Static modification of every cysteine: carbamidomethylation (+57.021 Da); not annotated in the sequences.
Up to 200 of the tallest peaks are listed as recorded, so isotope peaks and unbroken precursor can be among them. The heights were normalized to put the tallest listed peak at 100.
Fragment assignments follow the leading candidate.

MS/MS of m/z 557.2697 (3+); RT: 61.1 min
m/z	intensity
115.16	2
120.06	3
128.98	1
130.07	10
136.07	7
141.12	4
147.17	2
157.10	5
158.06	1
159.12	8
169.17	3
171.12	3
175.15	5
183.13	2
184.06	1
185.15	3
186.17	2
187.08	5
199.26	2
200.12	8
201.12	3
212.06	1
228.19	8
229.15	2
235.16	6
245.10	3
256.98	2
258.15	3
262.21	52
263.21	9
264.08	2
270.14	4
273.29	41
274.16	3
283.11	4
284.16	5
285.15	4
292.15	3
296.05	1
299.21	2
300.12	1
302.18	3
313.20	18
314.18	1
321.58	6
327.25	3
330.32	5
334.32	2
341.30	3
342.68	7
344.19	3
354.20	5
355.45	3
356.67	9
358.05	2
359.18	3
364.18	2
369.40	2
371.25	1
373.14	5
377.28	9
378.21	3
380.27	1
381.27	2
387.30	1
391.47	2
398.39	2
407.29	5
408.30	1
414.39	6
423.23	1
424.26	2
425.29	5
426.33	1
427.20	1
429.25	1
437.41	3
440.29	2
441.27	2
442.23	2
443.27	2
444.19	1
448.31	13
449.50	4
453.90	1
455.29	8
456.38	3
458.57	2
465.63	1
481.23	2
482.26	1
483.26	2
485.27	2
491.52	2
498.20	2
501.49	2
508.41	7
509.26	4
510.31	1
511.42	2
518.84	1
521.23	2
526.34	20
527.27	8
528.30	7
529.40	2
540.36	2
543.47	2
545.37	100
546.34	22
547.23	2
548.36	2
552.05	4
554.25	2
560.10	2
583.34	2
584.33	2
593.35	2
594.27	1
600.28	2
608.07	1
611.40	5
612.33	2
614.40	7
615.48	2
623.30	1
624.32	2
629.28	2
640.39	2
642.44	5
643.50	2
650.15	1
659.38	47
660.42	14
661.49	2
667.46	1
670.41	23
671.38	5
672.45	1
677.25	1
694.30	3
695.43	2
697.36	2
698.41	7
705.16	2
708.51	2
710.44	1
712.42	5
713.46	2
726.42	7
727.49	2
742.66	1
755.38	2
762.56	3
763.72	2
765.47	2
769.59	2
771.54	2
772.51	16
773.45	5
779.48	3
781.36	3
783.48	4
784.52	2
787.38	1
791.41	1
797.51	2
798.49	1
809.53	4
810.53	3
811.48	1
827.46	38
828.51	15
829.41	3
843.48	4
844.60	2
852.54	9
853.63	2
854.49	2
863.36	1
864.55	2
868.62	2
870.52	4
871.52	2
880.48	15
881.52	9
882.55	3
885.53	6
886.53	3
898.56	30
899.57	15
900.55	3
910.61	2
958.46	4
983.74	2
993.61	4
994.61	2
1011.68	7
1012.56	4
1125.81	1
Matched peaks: y1 +R = 175.15, y2 +S = 262.21, y3 +D = 377.28, y4 +A = 448.31, y5 +P = 545.37, y5^2+ = 273.29, y6 +N = 659.38, y7 +L = 772.51, y8 +A = 843.48, y9 +D = 958.46, b2 +TP = 199.26, b3 +A = 270.14, b4 +G = 327.25, b5 +Q = 455.29, b6 +A = 526.34, b7 +W = 712.42, b8 +D = 827.46, b9 +A = 898.56, b9-H2O = 880.48, imm W = 159.12, y3 isotope = 378.21, y4 isotope = 449.50, b5 isotope = 456.38, b6 isotope = 527.27, y5 isotope = 546.34, y6 isotope = 660.42, b7 isotope = 713.46, y7 isotope = 773.45, b8 isotope = 828.51, y8 isotope = 844.60, b9-H2O isotope = 881.52, b9 isotope = 899.57
Sequence: TPAGQAWDALNPADSR [99%]
Mods: none; Error: +1.0 ppm; Cleavages seen: 14 of 15; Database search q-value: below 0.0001; From protein: Uncharacterized protein (TGME49_266630, A0A125YLZ6); Position in protein: 355-370

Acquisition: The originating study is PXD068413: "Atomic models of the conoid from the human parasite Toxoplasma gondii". The material is from Toxoplasma gondii. Digestion was done with trypsin. Instrument: Orbitrap Eclipse. Low-resolution MS/MS; allow 0.5 m/z on fragment masses.